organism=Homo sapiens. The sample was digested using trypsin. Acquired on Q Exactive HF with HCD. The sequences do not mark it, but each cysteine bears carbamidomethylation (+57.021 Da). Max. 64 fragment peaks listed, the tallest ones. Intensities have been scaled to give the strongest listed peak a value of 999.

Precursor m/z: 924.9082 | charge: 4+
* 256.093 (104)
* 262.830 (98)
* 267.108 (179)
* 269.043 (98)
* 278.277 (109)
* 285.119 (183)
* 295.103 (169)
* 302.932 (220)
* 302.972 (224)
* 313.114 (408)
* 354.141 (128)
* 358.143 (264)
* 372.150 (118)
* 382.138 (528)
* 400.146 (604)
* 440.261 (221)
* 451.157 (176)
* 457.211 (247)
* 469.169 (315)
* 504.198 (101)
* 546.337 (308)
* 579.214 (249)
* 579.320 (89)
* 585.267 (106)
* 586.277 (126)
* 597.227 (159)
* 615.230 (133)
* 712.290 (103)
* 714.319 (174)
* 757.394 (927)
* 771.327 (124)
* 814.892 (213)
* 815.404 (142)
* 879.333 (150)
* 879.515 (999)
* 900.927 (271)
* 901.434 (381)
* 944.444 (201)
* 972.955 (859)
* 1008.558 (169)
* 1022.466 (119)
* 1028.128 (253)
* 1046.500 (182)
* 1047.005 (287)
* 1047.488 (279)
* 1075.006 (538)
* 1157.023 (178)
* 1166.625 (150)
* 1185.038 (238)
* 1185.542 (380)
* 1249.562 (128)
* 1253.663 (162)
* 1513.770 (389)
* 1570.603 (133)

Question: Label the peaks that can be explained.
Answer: b3 = 256.093 | a4 = 285.119 | b4-H2O = 295.103 | b4 = 313.114 | internal PME = 358.143 | a5 = 372.150 | b5-H2O = 382.138 | b5 = 400.146 | y8^2 = 440.261 | internal PMEV = 457.211 | b6-H2O = 469.169 | y5 = 546.337 | internal PMEVQ = 585.267 | b7-H2O = 597.227 | b7 = 615.230 | b8 = 712.290 | y14^2 = 757.394 | y8 = 879.515 | y17^2 = 900.927 | y17^2 13C = 901.434 | y18^2 = 944.444 | y19^2 = 972.955 | y9 = 1008.558 | y29^3 = 1028.128 | y20^2 = 1046.500 | y20^2 13C = 1047.005 | y21^2 = 1075.006 | y11 = 1166.625 | y23^2 = 1185.038 | y23^2 13C = 1185.542 | y24^2 = 1249.562 | y12 = 1253.663 | y14 = 1513.770

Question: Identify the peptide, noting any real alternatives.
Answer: [Gln->pyro-Glu]-QGSGSSQPMEVQEGYGFGSGDDPYSSAEPHVSGVKR (99%)

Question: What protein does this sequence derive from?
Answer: Transcription intermediary factor 1-beta (TRIM28, Q13263), residues 435 to 470.

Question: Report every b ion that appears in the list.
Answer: b3, b4, b5, b7 and b8.

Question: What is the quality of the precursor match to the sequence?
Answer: That is an error of -0.9 ppm, since the calculated m/z is 924.9090.